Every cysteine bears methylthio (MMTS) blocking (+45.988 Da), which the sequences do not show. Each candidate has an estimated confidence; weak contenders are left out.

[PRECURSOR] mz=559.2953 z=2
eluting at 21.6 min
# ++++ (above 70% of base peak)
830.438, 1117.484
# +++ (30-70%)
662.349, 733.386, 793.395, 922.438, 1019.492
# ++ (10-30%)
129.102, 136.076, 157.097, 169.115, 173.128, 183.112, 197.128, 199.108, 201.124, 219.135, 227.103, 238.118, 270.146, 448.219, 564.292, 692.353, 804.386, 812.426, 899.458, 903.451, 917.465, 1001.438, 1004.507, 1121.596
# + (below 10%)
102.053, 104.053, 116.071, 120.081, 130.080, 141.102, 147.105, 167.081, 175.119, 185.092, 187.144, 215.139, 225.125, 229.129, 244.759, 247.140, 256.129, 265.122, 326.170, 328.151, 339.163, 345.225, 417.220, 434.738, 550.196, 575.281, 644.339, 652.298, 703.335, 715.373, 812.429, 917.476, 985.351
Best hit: ITVTQDDGIR - 90%
Mods: none; Precursor mass error: -1.3 ppm; Bonds covered: 7 of 9; Precursor neutral mass: 1116.576 Da; Residues the ladder does not order: G8-I9
What each peak is:
y9 1004.507
y7 804.386
y8 903.451
b2-H2O 197.128
y6 703.335
a2 187.144
b2 215.139
y3 345.225
y1 175.119
y5 575.281

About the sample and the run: The sample derives from Acipenser baerii. Cleavage enzyme: trypsin. What were the spectra measured on? Orbitrap Exploris 480.